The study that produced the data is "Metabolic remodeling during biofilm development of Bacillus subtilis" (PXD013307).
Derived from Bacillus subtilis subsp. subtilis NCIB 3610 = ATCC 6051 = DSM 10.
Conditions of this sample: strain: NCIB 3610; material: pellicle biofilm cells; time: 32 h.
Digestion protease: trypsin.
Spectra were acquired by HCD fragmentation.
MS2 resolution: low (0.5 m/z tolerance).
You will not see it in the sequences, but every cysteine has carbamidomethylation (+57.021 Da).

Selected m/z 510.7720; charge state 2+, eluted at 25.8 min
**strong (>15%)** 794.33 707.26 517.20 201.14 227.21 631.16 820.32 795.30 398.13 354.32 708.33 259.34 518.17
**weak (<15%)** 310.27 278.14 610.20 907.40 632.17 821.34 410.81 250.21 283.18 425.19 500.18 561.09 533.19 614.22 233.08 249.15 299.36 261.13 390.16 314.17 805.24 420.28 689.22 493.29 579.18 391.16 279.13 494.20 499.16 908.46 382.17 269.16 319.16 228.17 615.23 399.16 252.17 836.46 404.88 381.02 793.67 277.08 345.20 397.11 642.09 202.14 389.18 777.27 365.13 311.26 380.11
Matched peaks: [(310.27, "y2"), (425.19, "y3"), (610.20, "y5"), (707.26, "y6"), (354.32, "y6++"), (820.32, "y7"), (201.14, "b2"), (314.17, "b3"), (689.22, "y6-H2O"), (579.18, "b6-NH3"), (708.33, "y6 iso1"), (821.34, "y7 iso1")]
Top candidate: TVLPGQDYK
Chance of being right: 0.99
Could also be: none close
Calculated mass: 1019.5288 Da
Error: +0.7 ppm
Share of listed intensity explained: 32%
Protein match: Rqc2 homolog RqcH (rqcH, O34693)
Protein positions: 155-163
Measured neutral mass: 1019.529 Da